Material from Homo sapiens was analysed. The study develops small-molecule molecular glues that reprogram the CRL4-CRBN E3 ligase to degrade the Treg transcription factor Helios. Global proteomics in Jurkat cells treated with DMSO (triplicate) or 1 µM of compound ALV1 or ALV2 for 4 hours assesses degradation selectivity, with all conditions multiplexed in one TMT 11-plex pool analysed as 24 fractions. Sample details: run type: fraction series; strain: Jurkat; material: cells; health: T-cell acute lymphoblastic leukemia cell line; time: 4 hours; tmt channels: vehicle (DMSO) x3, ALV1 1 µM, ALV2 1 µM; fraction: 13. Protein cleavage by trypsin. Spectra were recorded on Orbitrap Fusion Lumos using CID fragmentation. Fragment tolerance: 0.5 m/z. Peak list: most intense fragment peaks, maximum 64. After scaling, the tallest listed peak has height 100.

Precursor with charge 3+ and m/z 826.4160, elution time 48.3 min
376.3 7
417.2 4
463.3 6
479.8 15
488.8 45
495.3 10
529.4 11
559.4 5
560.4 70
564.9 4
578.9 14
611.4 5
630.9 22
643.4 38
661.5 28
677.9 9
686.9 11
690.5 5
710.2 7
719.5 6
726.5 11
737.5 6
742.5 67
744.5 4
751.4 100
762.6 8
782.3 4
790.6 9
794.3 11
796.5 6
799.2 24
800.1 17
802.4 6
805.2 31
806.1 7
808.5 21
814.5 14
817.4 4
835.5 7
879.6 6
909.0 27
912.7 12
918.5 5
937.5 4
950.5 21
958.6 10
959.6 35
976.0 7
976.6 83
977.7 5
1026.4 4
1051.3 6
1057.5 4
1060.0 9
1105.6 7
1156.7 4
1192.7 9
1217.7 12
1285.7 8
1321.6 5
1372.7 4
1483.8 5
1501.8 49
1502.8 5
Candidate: (+229.16)-TM(+15.99)IVHDDVESEPAM(+15.99)TPSK(+229.16) (high)
Chemical formula: C99[13C]8H175N23[15N]2O37S2
Theoretical neutral mass: 2476.2231 Da
Error: +1.2 ppm
Intensity explained: 72%
Source protein: Mitogen-activated protein kinase kinase kinase kinase 4 (MAP4K4, O95819)
Peak assignments: y1 = 376.3 | y2 = 463.3 | y3 = 560.4 | y4 = 661.5 | y5 = 808.5 | y6 = 879.6 | y7 = 976.6 | y7^2+ = 488.8 | y8 = 1105.6 | y9 = 1192.7 | y10 = 1321.6 | b4 = 690.5 | b7 = 1057.5 | b7^2+ = 529.4 | b8 = 1156.7 | b8^2+ = 578.9 | b9 = 1285.7 | b9^2+ = 643.4 | b10 = 1372.7 | b10^2+ = 686.9 | b11 = 1501.8 | b11^2+ = 751.4 | b13^2+ = 835.5 | b14^2+ = 909.0 | b15^2+ = 959.6 | y5-18 = 790.6 | y7-18 = 958.6 | b10-18^2+ = 677.9 | b11-18 = 1483.8 | b11-18^2+ = 742.5 | b15-18^2+ = 950.5 | y7 13C = 977.7 | b11 13C = 1502.8